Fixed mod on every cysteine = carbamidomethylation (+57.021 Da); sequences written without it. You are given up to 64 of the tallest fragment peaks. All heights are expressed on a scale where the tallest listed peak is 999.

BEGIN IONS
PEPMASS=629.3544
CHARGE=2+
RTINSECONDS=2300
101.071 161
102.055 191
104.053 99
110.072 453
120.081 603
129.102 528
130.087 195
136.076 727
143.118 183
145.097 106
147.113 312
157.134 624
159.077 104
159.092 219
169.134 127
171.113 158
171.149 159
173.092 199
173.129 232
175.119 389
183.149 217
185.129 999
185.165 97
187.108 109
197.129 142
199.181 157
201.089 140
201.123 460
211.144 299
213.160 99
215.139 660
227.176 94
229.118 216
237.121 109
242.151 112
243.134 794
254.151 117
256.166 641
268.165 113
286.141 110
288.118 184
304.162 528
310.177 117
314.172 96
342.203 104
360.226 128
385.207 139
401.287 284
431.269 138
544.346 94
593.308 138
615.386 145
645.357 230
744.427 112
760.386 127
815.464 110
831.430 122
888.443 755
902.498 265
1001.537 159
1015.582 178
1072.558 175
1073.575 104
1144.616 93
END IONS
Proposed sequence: IELSAEALANVK, 99%
PTMs: none
Formula: C55H96N14O19
Error: -2.7 ppm
Matched intensity: 31%
Bond coverage: 10 of 11
Source protein: Eukaryotic peptide chain release factor subunit 1 (SUP45, P12385)
Residues: 265-276
Species: Saccharomyces cerevisiae
Peptide ends: one end was not made by the enzyme
Order taken from the database: N10-V11
Ion assignments: [(102.055, "imm E"), (129.102, "y1-H2O"), (130.087, "y1-NH3"), (147.113, "y1"), (215.139, "a2"), (243.134, "b2"), (256.166, "internal ALA"), (288.118, "internal SAE"), (314.172, "internal EAL"), (360.226, "y3"), (385.207, "internal AEAL"), (431.269, "y4"), (544.346, "y5"), (615.386, "y6"), (744.427, "y7"), (815.464, "y8"), (902.498, "y9"), (1015.582, "y10"), (1144.616, "y11")]

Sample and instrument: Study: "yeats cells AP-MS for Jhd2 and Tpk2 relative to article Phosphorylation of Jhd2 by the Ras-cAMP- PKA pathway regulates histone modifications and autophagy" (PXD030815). The sample was sourced from Saccharomyces cerevisiae. Sample conditions: material: affinity-purified protein complexes from cell lysate; medium: YPD rich medium; time: grown to OD600 1.0; extract: anti-FLAG or IgG bead affinity purification, on-bead trypsin digest. For digestion, trypsin was used. These are HCD spectra acquired on Q Exactive HF.